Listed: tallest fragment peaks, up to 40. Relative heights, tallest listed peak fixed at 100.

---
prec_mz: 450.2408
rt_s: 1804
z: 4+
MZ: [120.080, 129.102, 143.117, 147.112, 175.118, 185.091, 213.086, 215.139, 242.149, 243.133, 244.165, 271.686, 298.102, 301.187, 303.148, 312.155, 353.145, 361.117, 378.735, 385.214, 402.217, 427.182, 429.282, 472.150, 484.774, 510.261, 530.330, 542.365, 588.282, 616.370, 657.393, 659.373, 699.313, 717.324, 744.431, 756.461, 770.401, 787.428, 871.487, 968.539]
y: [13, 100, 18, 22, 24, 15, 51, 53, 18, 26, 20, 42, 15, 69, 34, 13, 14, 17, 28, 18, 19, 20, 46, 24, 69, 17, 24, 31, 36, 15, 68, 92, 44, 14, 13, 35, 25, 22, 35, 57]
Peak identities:
147.112 → y1 +K
244.165 → y2 +P
301.187 → y3 +G
429.282 → y4 +K
542.365 → y5 +I
271.686 → y5++
657.393 → y6 +D
756.461 → y7 +V
378.735 → y7++
871.487 → y8 +D
968.539 → y9 +P
484.774 → y9++
243.133 → b2 +IE
129.102 → y1-H2O
215.139 → a2
185.091 → internal-PD-CO
213.086 → internal-PD
303.148 → internal-MK(carb)
312.155 → internal-VPD
402.217 → internal-MK(carb)V
427.182 → internal-PDVD
Ranked matches:
1) IEGEMK(carb)VPDVDIKGPK | 55%
2) (carb)-IEGEMKVPDVDIKGPK | 25%
Same sequence; the site is what is uncertain.

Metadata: The sample derives from Mus musculus. Sample details: material: keratinocytes; genotype: Cre-inducible TurboID-MAP3K1 transgenic. The enzyme used for digestion was trypsin. Note that the data were acquired on Orbitrap Eclipse with HCD fragmentation.